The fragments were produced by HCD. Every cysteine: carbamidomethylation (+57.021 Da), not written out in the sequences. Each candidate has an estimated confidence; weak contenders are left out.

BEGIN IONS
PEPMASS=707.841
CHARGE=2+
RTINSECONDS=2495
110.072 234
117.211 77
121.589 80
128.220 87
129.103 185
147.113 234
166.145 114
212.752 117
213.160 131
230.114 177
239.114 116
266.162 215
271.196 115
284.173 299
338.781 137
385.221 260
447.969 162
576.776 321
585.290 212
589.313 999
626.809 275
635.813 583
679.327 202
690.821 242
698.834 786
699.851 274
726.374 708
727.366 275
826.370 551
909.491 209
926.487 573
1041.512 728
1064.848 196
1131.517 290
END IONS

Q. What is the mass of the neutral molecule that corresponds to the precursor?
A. 1413.667 Da, from (m/z − 1.00728) × 2.

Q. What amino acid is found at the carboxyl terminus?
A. The residue is lysine (K).

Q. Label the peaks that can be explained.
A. 147.113 is y1 | 284.173 is y2 | 385.221 is y3 | 589.313 is y5 | 726.374 is y6 | 926.487 is y8 | 1041.512 is y9 | 585.290 is y10 2+ | 635.813 is y11 2+ | 679.327 is y12 2+ | 826.370 is b8 | 1131.517 is b11 | 129.103 is y1-H2O | 266.162 is y2-H2O | 576.776 is y10-NH3 2+ | 626.809 is y11-H2O 2+ | 698.834 is precursor-H2O 2+ | 230.114 is int(TQ) | 239.114 is int(TH) | 110.072 is imm(H)

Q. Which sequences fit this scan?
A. GSTQDSLHGFTHK
Certainty: 99%

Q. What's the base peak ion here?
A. Peak at m/z 589.313, assigned y5: the last 5 residues (GFTHK), charge 1+.

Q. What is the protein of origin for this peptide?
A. BBSome complex member BBS1 (BBS1, Q8NFJ9), residues 305 to 317.

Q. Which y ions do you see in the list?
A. y1, y2, y3, y5, y6, y8, y9, y10, y11 and y12.

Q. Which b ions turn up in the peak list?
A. b8 and b11.